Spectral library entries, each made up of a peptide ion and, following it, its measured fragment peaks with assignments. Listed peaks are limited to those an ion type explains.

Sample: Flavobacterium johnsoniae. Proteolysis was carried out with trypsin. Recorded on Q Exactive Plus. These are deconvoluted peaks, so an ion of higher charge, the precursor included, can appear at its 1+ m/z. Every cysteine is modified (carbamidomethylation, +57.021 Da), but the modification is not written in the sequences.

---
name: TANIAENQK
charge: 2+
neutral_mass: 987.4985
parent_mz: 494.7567
mass: [74.061, 84.081, 86.097, 87.056, 101.071, 129.102, 130.086, 145.097, 147.113, 173.092, 186.086, 200.140, 228.134, 243.108, 258.148, 287.135, 372.185, 389.216, 500.248, 501.235, 518.257, 589.294, 702.377, 799.398, 816.421]
RelativeIntensity: [28, 17, 33, 40, 17, 28, 10, 100, 22, 48, 4, 31, 11, 9, 4, 28, 7, 17, 4, 6, 9, 92, 20, 5, 48]
label: ["a1", "Imm-K-NH3", "Imm-L/I", "Imm-N", "Imm-Q", "y1-H2O", "y1-NH3", "a2", "y1", "b2", "int AN", "int NI-CO", "int NI", "int NQ", "y2-NH3", "b3", "y3-NH3", "y3", "y4-H2O", "y4-NH3", "y4", "y5", "y6", "y7-NH3", "y7"]
ID confidence: high

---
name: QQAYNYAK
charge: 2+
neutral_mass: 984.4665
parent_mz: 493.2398
mass: [129.102, 130.086, 136.076, 147.113, 218.150, 239.116, 240.099, 311.135, 381.213, 473.215, 495.259, 658.321, 729.356, 750.323]
RelativeIntensity: [34, 33, 100, 55, 27, 19, 68, 31, 16, 15, 41, 33, 92, 25]
label: ["y1-H2O", "y1-NH3", "Imm-Y", "y1", "y2", "b2-H2O", "b2-NH3", "b3-NH3", "y3", "b4-H2O", "y4", "y5", "y6", "b6-H2O"]
ID confidence: high